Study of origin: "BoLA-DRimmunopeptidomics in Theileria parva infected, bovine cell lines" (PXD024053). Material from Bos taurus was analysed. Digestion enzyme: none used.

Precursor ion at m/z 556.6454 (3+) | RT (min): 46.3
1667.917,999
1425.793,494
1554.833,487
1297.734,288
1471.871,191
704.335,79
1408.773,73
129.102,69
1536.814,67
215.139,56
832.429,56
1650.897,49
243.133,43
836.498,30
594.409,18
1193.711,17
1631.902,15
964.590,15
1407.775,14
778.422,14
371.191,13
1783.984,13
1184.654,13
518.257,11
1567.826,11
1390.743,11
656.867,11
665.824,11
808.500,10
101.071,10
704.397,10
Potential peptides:
#1 LEQPRIVKWDRDL (confidence 99%)
Formula: C75H122N22O21 | Monoisotopic mass: 1666.9155 Da | Mass error: -0.7 ppm | Share of listed intensity explained: 87% | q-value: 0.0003 | Precursor neutral mass: 1666.914 Da
Peak annotations:
1667.917  parent
1425.793  y11
1554.833  y12
1297.734  y10
704.335  y5
1408.773  y11-NH3
1536.814  b12
215.139  a2
832.429  y6
243.133  b2
836.498  b7
594.409  int PRIVK
964.590  b8
1407.775  y11-H2O
371.191  b3
518.257  y4
808.500  a7
101.071  Q immonium
704.397  y11-H2O^2